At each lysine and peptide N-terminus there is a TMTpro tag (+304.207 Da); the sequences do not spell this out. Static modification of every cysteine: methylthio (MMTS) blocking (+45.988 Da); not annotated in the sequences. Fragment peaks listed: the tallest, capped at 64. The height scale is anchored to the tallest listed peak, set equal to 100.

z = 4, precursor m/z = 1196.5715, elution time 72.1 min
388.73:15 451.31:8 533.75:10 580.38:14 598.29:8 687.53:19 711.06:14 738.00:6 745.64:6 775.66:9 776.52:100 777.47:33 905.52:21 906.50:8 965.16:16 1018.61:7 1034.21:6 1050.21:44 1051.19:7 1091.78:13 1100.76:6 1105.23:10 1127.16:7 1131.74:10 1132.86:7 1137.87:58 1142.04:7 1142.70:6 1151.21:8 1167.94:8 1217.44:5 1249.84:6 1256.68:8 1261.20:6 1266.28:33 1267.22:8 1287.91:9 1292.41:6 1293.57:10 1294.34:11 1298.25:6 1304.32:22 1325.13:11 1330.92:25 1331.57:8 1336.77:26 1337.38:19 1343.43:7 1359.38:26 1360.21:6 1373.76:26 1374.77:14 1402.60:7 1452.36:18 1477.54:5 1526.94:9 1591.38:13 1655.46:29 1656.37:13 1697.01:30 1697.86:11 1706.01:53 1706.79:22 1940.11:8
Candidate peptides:
- EVTKGPAES(+79.97)PDEGITTTEGEGECEQTPEELEPVEK (favoured, 80%)
Assigned peaks:
388.73 15 y_4++
451.31 8 y_1
533.75 10 b_4++
580.38 14 y_2
598.29 8 ?
687.53 19 y_9++
711.06 14 b_8++
738.00 6 y_10++
745.64 6 b_9-H3PO4++
775.66 9 ?
776.52 100 y_4
777.47 33 y_4 M+1
905.52 21 y_5
906.50 8 y_5 M+1
965.16 16 b_12++
1018.61 7 y_6
1034.21 6 y_15++
1050.21 44 b_14++
1051.19 7 ?
1091.78 13 ?
1100.76 6 b_15++
1105.23 10 ?
1127.16 7 y_17++
1131.74 10 ?
1132.86 7 ?
1137.87 58 ?
1142.04 7 ?
1142.70 6 ?
1151.21 8 b_16++
1167.94 8 ?
1217.44 5 b_18-H3PO4++
1249.84 6 ?
1256.68 8 ?
1261.20 6 ?
1266.28 33 b_18++
1267.22 8 ?
1287.91 9 ?
1292.41 6 y_20++
1293.57 10 ?
1294.34 11 ?
1298.25 6 ?
1304.32 22 ?
1325.13 11 ?
1330.92 25 ?
1331.57 8 ?
1336.77 26 ?
1337.38 19 ?
1343.43 7 y_21++
1359.38 26 b_20++
1360.21 6 ?
1373.76 26 y_9
1374.77 14 y_9 M+1
1402.60 7 ?
1452.36 18 b_22++
1477.54 5 b_23-H3PO4++
1526.94 9 b_23++
1591.38 13 b_24++
1655.46 29 b_25++
1656.37 13 ?
1697.01 30 b_26-H2O++
1697.86 11 ?
1706.01 53 b_26++
1706.79 22 ?
1940.11 8 b_30++

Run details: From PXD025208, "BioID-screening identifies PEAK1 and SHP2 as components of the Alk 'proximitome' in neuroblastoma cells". Sample organism: Homo sapiens. The protein sample was treated with trypsin for digestion. Note that the data were acquired on Orbitrap Fusion Lumos with CID fragmentation. Fragments were measured at unit resolution, so match them within 0.5 m/z.